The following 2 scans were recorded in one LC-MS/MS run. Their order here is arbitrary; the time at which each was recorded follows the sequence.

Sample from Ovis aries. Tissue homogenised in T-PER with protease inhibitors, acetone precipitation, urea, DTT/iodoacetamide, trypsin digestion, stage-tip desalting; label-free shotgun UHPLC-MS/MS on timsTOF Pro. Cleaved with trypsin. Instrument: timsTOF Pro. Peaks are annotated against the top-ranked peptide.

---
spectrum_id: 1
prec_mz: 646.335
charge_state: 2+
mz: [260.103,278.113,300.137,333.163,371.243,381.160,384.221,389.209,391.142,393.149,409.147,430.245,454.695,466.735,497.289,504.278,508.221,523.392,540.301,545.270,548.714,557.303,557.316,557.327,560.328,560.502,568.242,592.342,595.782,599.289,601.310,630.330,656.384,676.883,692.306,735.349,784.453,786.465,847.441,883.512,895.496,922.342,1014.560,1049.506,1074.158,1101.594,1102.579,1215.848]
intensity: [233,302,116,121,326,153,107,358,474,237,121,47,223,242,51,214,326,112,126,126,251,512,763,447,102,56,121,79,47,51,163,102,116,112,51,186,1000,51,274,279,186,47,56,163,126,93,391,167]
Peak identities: 260.103 b2-H2O; 278.113 b2; 371.243 y3; 381.160 a3; 391.142 b3-H2O; 409.147 b3; 508.221 b4; 540.301 y4-NH3; 557.316 y4; 656.384 y5; 735.349 b6; 784.453 y6; 883.512 y7; 1014.560 y8; 1101.594 y9
Proposed peptide: (+43.01)-FSMVQVWPVR - probable, 85%
Elution time: 50.7 minutes

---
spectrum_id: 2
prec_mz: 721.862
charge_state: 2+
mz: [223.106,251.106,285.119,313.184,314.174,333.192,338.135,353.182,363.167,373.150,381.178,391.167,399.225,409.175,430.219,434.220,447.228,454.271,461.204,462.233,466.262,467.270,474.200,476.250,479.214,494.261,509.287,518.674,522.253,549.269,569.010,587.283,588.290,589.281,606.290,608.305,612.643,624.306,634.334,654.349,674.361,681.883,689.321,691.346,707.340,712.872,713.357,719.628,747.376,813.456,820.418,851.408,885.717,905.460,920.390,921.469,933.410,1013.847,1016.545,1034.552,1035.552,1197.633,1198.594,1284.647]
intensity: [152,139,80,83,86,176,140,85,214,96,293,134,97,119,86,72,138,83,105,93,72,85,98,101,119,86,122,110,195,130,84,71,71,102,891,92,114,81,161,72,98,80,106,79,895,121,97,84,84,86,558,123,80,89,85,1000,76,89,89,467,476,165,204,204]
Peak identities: 333.192 y2; 338.135 int. SSY; 381.178 a4; 391.167 b4-H2O; 409.175 b4; 462.233 y3; 494.261 a5; 522.253 b5; 549.269 y4; 606.290 y5; 689.321 y6-H2O; 707.340 y6; 713.357 parent-NH3^2; 820.418 y7; 921.469 y8; 1016.545 y9-H2O; 1034.552 y9; 1035.552 y9 M+1; 1197.633 y10; 1284.647 y11
Proposed peptide: ASSYLTLTGSEWK - confident, 99%
Elution time: 32.0 minutes